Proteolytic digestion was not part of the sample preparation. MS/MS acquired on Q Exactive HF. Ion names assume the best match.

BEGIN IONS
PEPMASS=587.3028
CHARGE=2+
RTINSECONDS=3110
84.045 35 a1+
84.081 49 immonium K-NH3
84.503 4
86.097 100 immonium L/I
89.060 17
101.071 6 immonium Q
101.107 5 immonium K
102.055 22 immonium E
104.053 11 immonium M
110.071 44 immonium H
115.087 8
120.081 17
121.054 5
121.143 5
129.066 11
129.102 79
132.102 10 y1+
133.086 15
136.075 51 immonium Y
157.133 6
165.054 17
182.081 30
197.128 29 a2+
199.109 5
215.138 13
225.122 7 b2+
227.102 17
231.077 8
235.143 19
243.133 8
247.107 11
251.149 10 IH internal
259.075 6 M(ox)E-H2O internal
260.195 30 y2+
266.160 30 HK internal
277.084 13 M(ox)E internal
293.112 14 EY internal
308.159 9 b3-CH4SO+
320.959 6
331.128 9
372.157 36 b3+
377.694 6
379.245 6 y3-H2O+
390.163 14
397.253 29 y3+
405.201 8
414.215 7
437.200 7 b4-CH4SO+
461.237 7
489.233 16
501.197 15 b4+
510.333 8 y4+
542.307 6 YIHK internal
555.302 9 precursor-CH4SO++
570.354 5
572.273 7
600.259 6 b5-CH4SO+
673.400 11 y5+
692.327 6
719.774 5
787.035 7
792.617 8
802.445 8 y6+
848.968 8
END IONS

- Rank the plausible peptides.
  (pyro)-QIM(ox)EYIHKI, high, 99%

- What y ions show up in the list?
  y1, y2, y3, y4, y5 and y6.